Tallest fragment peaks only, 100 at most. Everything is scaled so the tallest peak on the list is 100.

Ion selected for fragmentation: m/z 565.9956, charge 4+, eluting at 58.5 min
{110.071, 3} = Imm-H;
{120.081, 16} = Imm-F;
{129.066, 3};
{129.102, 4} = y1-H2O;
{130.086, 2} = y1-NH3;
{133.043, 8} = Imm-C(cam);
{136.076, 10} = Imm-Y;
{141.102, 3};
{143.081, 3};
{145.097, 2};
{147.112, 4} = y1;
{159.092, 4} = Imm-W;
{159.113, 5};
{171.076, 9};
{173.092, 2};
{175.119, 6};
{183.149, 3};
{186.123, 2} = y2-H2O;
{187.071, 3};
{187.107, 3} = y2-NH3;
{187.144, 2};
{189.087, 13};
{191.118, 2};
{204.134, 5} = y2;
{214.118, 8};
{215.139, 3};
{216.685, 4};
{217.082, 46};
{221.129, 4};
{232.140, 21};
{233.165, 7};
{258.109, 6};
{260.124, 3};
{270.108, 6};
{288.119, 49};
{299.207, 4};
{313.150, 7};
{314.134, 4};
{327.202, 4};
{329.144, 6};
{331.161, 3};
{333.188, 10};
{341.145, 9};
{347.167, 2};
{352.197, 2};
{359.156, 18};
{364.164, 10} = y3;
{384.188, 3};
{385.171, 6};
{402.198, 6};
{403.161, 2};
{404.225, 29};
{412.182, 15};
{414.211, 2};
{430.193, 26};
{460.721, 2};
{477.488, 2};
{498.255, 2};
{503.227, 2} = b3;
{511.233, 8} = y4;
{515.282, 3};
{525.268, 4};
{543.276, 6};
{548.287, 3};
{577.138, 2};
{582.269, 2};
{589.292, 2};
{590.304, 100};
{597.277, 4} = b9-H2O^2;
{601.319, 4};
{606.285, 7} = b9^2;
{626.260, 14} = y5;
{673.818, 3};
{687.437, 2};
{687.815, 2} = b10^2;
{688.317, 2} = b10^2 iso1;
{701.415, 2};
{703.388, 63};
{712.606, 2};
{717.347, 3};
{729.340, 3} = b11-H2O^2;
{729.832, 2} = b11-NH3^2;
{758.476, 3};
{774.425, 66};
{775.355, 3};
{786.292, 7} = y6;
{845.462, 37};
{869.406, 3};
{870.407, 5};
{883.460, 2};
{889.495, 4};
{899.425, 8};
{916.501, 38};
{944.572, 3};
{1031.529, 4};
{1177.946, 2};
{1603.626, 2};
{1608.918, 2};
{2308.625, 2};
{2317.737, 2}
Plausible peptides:
1. K[+114.0429]MEVWQHGTYTC[+57.0215]DFC[+57.0215]GK (probable, 90%)
Molecular formula: C97H141N27O30S3
Calculated mass: 2259.9500 Da
Matched intensity: 14%
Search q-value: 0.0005
From protein: 60s ribosomal protein l37a (A0A0F7SRP7)
Taxon: Phaffia rhodozyma
Precursor neutral mass: 2259.953 Da
Order taken from the database: K1-E3, V4-T9
Likely co-fragmented peptide: TDAAAIWATGR, charge 2, m/z 566.79; its peaks: y1 = 175.119; b2 = 217.082; y2 = 232.140; b3 = 288.119; y3 = 333.188; b4 = 359.156; y4 = 404.225; b5 = 430.193; b6 = 543.276; y5 = 590.304; y6 = 703.388; y7 = 774.425; y8 = 845.462; y9 = 916.501; y10 = 1031.529

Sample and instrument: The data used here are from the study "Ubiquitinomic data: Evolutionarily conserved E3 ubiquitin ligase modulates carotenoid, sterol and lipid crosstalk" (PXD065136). This one is from Phaffia rhodozyma. Sample details: strain: CBS 6938; material: cells; time: 12 h culture; extract: K-ε-GG ubiquitin remnant peptide enrichment. The enzyme used for digestion was trypsin. Which instrument and fragmentation? Q Exactive HF-X and HCD.